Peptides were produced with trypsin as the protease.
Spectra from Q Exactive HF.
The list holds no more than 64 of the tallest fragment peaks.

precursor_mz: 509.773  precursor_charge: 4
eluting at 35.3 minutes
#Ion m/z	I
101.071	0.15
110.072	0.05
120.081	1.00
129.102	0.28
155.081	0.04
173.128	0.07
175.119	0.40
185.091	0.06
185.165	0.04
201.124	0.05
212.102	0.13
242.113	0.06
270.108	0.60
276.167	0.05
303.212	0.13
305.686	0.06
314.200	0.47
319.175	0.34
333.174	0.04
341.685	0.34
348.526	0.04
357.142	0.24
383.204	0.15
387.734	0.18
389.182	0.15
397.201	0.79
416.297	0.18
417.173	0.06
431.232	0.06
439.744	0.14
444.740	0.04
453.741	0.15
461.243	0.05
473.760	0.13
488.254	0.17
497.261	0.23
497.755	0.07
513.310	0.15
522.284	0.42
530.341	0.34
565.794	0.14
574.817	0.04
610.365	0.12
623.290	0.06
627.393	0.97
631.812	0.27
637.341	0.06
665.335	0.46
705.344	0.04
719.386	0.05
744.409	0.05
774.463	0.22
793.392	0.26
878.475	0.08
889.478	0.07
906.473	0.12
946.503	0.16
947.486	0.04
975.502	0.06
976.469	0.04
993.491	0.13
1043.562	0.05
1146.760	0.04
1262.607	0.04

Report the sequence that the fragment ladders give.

Given a precursor m/z of 509.773 and a charge of 4+, the neutral mass equals 2035.063 Da.

y series (read from the C-terminus; start 19.018, water plus a proton):
y1 175.119: +156.101 = R
y2 303.212: +128.093 = K
y3 416.297: +113.085 = L/I
y4 530.341: +114.044 = N
y5 627.393: +97.052 = P
y6 774.463: +147.070 = F
y7 889.478: +115.015 = D
y8 946.503: +57.025 = G
y9 1043.562: +97.059 = P
MH+ minus the last y ion: 992.51 = an open gap

With a proton (1.007) as the starting point, the b ladder from the N-terminus reads:
b ion 665.335: +664.328 = an open gap
b ion 793.392: +128.057 = Q
b ion 906.473: +113.081 = L/I
b ion 1262.607: +356.134 = an open gap

Given the precursor mass, the b ion at 906.473 and the y ion at 1043.562 break bonds that are 87.04 apart: S

Together the steps give [664.328 Da]QLSPGDFPNLKR, with each open stretch written as its mass. I and L are not distinguished.

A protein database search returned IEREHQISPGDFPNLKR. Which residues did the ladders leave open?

IEREH accounts for the 664.328 gap (calc. 664.329).
The peptide's calculated mass is 2035.060 Da.

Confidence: firm
Assignments: immonium Q 101.071 | immonium H 110.072 | immonium F 120.081 | internal PG 155.081 | internal IS-28 173.128 | y1 175.119 | internal SP 185.091 | internal IS 201.124 | internal PN 212.102 | internal SPG 242.113 | internal PGD 270.108 | y2 303.212 | y5-17^2+ 305.686 | y5^2+ 314.200 | b5^2+ 333.174 | y9^3+ 348.526 | internal SPGD 357.142 | b10^3+ 383.204 | y6^2+ 387.734 | b6^2+ 397.201 | y3 416.297 | internal PGDF 417.173 | b7-18^2+ 444.740 | b7^2+ 453.741 | y8^2+ 473.760 | b8-18^2+ 488.254 | b8^2+ 497.261 | y4-17 513.310 | y9^2+ 522.284 | y4 530.341 | y10^2+ 565.794 | y5-17 610.365 | b11-17^2+ 623.290 | y5 627.393 | b11^2+ 631.812 | a5 637.341 | b5 665.335 | b12^2+ 705.344 | y6 774.463 | b6 793.392 | y7 889.478 | b7 906.473 | y8 946.503 | b8-18 975.502 | b8-17 976.469 | y9 1043.562 | b11 1262.607